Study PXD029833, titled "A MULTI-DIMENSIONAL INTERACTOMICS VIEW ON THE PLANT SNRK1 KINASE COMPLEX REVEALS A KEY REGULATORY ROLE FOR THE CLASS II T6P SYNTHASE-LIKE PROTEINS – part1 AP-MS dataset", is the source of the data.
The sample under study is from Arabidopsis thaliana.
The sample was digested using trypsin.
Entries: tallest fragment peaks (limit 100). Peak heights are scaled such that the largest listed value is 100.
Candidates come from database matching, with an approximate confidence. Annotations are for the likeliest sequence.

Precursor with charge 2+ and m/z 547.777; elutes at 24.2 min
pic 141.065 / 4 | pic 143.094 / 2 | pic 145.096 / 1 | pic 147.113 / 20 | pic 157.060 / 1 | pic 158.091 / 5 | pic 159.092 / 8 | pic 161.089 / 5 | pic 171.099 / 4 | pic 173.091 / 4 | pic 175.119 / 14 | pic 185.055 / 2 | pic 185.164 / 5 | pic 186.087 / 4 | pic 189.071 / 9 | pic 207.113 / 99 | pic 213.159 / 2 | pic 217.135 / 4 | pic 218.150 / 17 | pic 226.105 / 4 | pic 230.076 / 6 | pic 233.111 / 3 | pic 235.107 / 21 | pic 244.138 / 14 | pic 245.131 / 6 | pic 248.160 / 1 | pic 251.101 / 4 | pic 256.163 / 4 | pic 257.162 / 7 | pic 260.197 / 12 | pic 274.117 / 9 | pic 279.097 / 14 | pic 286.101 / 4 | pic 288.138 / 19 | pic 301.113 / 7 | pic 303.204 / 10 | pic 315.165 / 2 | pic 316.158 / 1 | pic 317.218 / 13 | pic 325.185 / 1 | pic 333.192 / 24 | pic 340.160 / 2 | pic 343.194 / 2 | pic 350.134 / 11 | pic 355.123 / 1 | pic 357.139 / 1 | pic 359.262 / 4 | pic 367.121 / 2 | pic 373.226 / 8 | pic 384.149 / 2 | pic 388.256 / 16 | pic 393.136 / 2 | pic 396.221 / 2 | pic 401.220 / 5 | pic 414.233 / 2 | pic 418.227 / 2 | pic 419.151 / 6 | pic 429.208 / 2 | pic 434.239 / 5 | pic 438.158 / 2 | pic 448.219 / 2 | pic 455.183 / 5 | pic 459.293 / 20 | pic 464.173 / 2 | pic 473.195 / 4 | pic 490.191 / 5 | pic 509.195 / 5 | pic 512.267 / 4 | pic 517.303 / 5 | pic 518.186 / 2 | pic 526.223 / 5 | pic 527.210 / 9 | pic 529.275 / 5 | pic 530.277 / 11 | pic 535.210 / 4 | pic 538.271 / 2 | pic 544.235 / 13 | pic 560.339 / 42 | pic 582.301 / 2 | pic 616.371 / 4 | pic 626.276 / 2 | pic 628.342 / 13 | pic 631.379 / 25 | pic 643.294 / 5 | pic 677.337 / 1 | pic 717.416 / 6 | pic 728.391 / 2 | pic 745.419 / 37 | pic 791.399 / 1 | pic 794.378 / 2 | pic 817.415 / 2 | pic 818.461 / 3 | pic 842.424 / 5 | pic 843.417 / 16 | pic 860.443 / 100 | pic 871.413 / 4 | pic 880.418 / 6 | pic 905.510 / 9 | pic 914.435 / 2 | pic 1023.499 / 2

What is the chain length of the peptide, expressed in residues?
The peptide is 11 residues long.

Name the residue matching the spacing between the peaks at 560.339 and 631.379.
Observed difference: 71.040. Matching residue: alanine (A). Residue mass: 71.037.

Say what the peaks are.
ion	m/z
y1	147.113
internal NA-CO	158.091
internal NA	186.087
a2	207.113
internal DN	230.076
b2	235.107
internal YD-CO	251.101
internal YD	279.097
internal DNA	301.113
y3	303.204
internal SAVG	315.165
b3	350.134
b4	464.173
y10++	512.267
b5-NH3	518.186
b5	535.210
y6	560.339
y7	631.379
y8-NH3	728.391
y8	745.419
y9-H2O	842.424
y9-NH3	843.417
y9	860.443
y10	1023.499

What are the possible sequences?
AYDNAVSAVGK
Confidence: firm, 99%

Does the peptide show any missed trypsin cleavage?
None were missed.